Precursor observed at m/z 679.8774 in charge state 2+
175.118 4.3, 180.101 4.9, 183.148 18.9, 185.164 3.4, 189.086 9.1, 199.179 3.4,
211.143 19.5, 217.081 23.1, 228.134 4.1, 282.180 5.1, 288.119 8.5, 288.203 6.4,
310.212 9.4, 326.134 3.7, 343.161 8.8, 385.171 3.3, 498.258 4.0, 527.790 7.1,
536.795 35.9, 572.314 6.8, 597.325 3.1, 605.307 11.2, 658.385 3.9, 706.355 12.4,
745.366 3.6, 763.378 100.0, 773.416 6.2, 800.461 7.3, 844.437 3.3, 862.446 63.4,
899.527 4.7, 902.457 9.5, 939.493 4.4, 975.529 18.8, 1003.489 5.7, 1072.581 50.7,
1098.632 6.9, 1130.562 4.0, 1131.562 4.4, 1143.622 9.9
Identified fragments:
175.12	y1
288.20	y2
658.39	y6
800.46	y8
899.53	y9
1098.63	y11
Peptide call: LM[Oxidation]AQVAAGIEAIR
Probability: 0.90
Close rivals: n/a
Formula: C58H103N17O18S; Mass error: +1.1 ppm; Matched intensity: 6%; Bonds covered: 6 of 12; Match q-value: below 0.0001; Protein's organism: Mycobacterium tuberculosis; Measured neutral mass: 1357.740 Da
Probable second peptide in the scan: SEAPLVGTGMELR/2 at m/z 680.35, with b2 217.08, b3 288.12, b4 385.17, b5 498.26, b6 597.33, y5 605.31, y6 706.36, y7 763.38, y8 862.45, y9 975.53, y10 1072.58, y11 1143.62

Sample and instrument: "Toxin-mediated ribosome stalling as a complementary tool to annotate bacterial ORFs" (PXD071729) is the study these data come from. Source organism: Mycobacterium tuberculosis H37Rv. The protease here was trypsin. Measurements were performed with Orbitrap Eclipse as the instrument.